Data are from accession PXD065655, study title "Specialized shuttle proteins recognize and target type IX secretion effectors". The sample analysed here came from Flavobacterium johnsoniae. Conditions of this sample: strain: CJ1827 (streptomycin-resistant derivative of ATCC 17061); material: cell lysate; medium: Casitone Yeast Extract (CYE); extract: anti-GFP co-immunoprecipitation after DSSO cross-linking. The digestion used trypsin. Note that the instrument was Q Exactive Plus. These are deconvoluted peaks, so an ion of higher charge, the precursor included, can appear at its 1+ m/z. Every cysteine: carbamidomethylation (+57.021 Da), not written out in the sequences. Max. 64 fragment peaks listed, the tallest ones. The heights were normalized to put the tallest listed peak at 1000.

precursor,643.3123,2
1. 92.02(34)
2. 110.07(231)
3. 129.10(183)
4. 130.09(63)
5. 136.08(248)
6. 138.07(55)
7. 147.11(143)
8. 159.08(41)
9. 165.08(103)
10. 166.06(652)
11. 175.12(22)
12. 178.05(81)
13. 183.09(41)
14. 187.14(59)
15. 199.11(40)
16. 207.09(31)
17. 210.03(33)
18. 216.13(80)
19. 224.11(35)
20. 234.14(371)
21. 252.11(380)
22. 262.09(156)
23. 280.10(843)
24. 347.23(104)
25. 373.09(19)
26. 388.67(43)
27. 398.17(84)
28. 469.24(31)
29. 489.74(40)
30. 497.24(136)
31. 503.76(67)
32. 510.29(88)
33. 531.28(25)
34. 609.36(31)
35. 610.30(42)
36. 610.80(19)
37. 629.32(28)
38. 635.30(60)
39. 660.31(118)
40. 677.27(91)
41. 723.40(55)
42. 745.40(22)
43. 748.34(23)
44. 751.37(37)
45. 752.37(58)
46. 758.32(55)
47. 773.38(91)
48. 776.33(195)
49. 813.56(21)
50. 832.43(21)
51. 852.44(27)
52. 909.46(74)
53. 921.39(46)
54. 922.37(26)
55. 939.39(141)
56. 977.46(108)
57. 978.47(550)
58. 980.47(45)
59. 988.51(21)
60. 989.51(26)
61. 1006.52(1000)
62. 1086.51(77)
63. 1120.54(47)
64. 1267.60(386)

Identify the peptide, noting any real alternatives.
(fo)-HNPGENVYISK
ID confidence: probable

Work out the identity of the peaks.
* 147.11 = y1
* 234.14 = y2
* 347.23 = y3
* 510.29 = y4
* 609.36 = y5
* 723.40 = y6
* 852.44 = y7
* 909.46 = y8
* 1006.52 = y9
* 503.76 = y9^2
* 166.06 = b1
* 280.10 = b2
* 677.27 = b6
* 776.33 = b7
* 388.67 = b7^2
* 939.39 = b8
* 129.10 = y1-18
* 130.09 = y1-17
* 216.13 = y2-18
* 988.51 = y9-18
* 262.09 = b2-18
* 758.32 = b7-18
* 921.39 = b8-18
* 922.37 = b8-17
* 138.07 = a1
* 252.11 = a2
* 748.34 = a7
* 398.17 = internal-NPGE
* 497.24 = internal-PGENV
* 110.07 = imm(H)
* 136.08 = imm(Y)
* 989.51 = y9-18 iso1

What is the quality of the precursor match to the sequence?
The calculated m/z comes out at 643.3122, for an error of +0.1 ppm.